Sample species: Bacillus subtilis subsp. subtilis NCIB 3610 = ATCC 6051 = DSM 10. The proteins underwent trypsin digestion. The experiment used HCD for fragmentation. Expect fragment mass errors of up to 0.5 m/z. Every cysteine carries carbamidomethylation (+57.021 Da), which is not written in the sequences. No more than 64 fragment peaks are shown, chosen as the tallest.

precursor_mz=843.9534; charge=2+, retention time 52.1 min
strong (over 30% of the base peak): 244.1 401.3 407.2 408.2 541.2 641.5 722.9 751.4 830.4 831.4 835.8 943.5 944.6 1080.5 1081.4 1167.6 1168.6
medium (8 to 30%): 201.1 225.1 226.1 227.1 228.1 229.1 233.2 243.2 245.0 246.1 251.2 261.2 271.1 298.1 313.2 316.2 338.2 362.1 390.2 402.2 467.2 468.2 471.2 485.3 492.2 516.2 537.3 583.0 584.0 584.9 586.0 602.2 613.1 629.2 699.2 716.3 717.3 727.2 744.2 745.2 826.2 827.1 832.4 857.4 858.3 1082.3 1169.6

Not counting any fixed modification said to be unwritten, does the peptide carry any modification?
No, none to report.

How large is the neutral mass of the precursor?
Neutral mass = 2 × (m/z − 1.00728) = 1685.892 Da.

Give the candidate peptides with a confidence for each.
WGYLSHINSLDILR
Confidence: 0.99

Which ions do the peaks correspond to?
| m/z | ion |
|---|---|
| 401.3 | y3 |
| 516.2 | y4 |
| 629.2 | y5 |
| 716.3 | y6 |
| 830.4 | y7 |
| 943.5 | y8 |
| 1080.5 | y9 |
| 541.2 | y9 2+ |
| 1167.6 | y10 |
| 751.4 | y13 2+ |
| 244.1 | b2 |
| 407.2 | b3 |
| 744.2 | b6 |
| 857.4 | b7 |
| 271.1 | y2-NH3 |
| 492.2 | a4 |
| 835.8 | precursor-NH3 2+ |